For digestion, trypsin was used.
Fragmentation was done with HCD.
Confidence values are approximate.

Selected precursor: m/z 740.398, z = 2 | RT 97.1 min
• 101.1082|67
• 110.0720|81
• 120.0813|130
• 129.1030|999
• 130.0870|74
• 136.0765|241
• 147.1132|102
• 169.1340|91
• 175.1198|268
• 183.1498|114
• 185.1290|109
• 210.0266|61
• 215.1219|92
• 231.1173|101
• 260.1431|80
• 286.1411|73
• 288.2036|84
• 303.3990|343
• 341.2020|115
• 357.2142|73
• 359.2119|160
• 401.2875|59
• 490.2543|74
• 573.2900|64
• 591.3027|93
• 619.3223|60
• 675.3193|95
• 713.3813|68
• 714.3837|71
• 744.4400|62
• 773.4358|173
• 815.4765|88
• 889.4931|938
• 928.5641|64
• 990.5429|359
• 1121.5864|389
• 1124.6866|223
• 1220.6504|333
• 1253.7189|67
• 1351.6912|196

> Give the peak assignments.
175.1198 y1; 288.2036 y2; 889.4931 y8; 990.5429 y9; 1121.5864 y10; 1220.6504 y11; 1351.6912 y12; 260.1431 b2; 359.2119 b3; 490.2543 b4; 591.3027 b5; 341.2020 b3-H2O; 573.2900 b5-H2O; 101.1082 a1; 231.1173 internal-MV; 120.0813 imm F

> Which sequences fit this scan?
1) KMVMTPGQAFTIR | 99%

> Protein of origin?
Elongation factor Tu, mitochondrial (mEFTu2, Q7K3V6), residues 412 to 424.

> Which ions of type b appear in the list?
b2, b3, b4 and b5.

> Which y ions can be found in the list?
y1, y2, y8, y9, y10, y11 and y12.